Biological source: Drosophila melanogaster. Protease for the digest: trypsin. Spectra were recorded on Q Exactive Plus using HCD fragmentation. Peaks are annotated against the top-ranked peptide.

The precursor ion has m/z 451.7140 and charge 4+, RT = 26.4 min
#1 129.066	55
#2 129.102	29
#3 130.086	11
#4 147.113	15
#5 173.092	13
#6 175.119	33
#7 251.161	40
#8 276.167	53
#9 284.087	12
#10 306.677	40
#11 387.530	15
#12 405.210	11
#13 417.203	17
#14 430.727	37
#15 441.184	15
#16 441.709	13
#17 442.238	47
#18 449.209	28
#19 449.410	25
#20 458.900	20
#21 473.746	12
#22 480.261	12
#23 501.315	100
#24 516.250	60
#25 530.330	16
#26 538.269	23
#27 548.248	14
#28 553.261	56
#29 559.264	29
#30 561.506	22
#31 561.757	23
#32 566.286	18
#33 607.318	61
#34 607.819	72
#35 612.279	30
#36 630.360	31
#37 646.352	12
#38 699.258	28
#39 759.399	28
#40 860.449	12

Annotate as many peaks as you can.
y4 501.315
y14+++ 516.250
b2 129.066
y4++ 251.161
y5-H2O++ 306.677
y7++ 430.727
y1 175.119
y5 630.360
y15+++ 559.264
y6 759.399
y12+++ 458.900
y10++ 566.286
y8++ 480.261
y7 860.449

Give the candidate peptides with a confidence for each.
#1 GAEGDDKGDVTEEPTKR: 99%

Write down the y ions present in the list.
y1, y4, y5, y6, y7, y8, y10, y12, y14 and y15.

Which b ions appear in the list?
b2.

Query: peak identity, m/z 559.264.
The ion at m/z 559.264 is y15+++, corresponding to the last 15 residues (EGDDKGDVTEEPTKR), charge 3+.